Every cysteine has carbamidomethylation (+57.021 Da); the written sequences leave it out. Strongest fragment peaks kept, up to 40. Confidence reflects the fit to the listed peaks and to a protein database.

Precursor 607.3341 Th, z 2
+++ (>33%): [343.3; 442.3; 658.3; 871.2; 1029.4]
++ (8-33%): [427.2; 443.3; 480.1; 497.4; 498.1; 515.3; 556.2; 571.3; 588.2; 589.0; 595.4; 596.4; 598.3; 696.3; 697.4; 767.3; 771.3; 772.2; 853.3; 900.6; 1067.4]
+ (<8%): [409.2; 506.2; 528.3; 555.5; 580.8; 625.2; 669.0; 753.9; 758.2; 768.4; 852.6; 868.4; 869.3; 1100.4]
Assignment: IAEELSEVPVK
Reliability: 0.99
Competing matches: none in contention
Mods: none
Elemental formula: C54H92N12O19
Monoisotopic mass: 1212.6602 Da
Precursor error: -5.4 ppm
Share of listed intensity explained: 71%
Organism: Oryza sativa
Neutral mass: 1212.654 Da
Residues the ladder does not order: P9-V10
Interpreted peaks:
871.2	b_8+
343.3	y_3+
658.3	y_6+
442.3	y_4+
1029.4	y_9+
772.2	b_7+
556.2	b_5+
771.3	y_7+
571.3	y_5+
853.3	b_8-H2O+
1067.4	b_10+
900.6	y_8+
598.3	parent-H2O++
515.3	y_9++
1100.4	y_10+
625.2	b_6-H2O+
528.3	a_5+
506.2	y_9-H2O++

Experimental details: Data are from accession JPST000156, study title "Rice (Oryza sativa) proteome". Derived from Oryza sativa. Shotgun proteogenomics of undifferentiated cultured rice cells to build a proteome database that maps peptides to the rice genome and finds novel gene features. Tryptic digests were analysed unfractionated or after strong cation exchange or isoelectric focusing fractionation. The sample: material: undifferentiated cultured cells; extract: tryptic digest; fraction: IEF fraction 1. Protease used: trypsin. MS instrument: LTQ Orbitrap. Low-resolution MS/MS; allow 0.5 m/z on fragment masses.